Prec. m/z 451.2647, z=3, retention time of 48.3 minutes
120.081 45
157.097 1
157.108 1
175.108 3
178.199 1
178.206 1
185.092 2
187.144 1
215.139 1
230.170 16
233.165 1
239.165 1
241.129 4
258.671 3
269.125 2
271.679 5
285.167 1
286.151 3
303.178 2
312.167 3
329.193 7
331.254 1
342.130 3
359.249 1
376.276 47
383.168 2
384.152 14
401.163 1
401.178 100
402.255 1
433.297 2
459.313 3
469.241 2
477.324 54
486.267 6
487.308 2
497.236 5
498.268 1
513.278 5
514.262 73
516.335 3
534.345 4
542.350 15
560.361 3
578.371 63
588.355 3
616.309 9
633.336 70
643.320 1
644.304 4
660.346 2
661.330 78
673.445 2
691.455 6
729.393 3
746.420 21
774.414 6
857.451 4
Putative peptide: REDLFITTK[TMT6plex]
Chance of being right: 65%
Lower-ranked matches: REDIFLTTK[TMT6plex] [30%]
Leucine and isoleucine cannot be told apart here.
Neutral mass: 1350.772 Da
Peak assignments, taking the likeliest candidate: 401.178 [b3] | 661.330 [b5] | 514.262 [b4] | 633.336 [a5] | 578.371 [y3] | 477.324 [y2] | 376.276 [y1] | 120.081 [immonium F] | 746.420 [a6] | 230.170 [cleaved tag] | 384.152 [b3-NH3] | 774.414 [b6] | 486.267 [a4] | 691.455 [y4] | 497.236 [b4-NH3] | 644.304 [b5-NH3] | 857.451 [b7-H2O] | 560.361 [y3-H2O] | 286.151 [b2] | 459.313 [y2-H2O] | 383.168 [b3-H2O] | 269.125 [b2-NH3] | 673.445 [y4-H2O] | 187.144 [int. IT-CO] | 643.320 [b5-H2O] | 239.165 [y2++] | 215.139 [int. IT] | 359.249 [y1-NH3]

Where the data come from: Sample source (organism): Mus musculus. Experimental condition: run type: fraction series; material: liver; genotype: Hlcs floxed; time: 24 h fasted; tmt mix: eGFP-injected control and iCre-injected Hlcs liver knockout; fraction: 17. The digestion used trypsin. Setup: Orbitrap Fusion Lumos, HCD.